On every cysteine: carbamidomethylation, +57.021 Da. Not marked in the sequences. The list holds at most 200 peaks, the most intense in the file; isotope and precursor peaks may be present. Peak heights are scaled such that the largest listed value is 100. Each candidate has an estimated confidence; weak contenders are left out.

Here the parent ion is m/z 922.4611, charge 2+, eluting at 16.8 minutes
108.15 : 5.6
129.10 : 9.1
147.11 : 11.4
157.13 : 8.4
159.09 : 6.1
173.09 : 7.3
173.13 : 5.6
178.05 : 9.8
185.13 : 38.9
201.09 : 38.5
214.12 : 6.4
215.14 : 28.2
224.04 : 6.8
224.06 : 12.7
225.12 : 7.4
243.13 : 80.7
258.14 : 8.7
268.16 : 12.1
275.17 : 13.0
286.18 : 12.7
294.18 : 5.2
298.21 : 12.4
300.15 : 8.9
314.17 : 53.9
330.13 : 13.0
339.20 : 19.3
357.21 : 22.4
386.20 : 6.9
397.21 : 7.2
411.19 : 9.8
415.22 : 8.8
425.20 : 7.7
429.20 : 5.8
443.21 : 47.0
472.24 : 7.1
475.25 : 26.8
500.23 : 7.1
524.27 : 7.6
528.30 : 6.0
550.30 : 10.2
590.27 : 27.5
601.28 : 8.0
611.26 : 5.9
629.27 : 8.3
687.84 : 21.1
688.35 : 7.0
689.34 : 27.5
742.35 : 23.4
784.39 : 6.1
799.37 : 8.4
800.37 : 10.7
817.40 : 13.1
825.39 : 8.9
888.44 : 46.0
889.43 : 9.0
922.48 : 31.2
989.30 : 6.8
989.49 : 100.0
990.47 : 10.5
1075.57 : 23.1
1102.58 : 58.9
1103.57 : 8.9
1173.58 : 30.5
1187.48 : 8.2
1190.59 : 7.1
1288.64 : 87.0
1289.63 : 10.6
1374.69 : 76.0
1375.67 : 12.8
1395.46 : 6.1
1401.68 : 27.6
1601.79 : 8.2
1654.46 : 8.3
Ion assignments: 147.11 [y1]; 275.17 [y2]; 475.25 [y4]; 590.27 [y5]; 689.34 [y6]; 817.40 [y7]; 888.44 [y8]; 989.49 [y9]; 1102.58 [y10]; 1288.64 [y12]; 1601.79 [y15]; 243.13 [b2]; 314.17 [b3]; 443.21 [b4]; 742.35 [b7]; 129.10 [y1-H2O]; 258.14 [y2-NH3]; 386.20 [y3-H2O]; 800.37 [y7-NH3]; 225.12 [b2-H2O]; 425.20 [b4-H2O]; 215.14 [a2]; 286.18 [a3]; 415.22 [a4]; 157.13 [internal-AL-CO]; 173.09 [internal-TA]; 185.13 [internal-AL]; 201.09 [internal-EA]; 300.15 [internal-IDA]; 330.13 [internal-EAE]; 357.21 [internal-ALTA]; 429.20 [internal-AEID]; 1103.57 [y10 13C]; 1289.63 [y12 13C]
Match: LEAEIDALTAQVDAEQK (0.90)
PTMs: none | Mass error: -7.3 ppm | Matched intensity: 65% | Backbone bonds with an ion: 13 of 16 | From protein: Myosin-2 heavy chain (mhcA, P08799) | Position in protein: 1984-2000 | Species: Dictyostelium discoideum | Neutral mass: 1842.908 Da

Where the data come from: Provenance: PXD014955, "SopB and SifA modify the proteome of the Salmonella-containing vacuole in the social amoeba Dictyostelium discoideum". The study's record names Dictyostelium discoideum and Salmonella enterica subsp. enterica serovar Typhimurium str. 14028S. Digestion: trypsin. How were the spectra acquired? On Q Exactive, using HCD.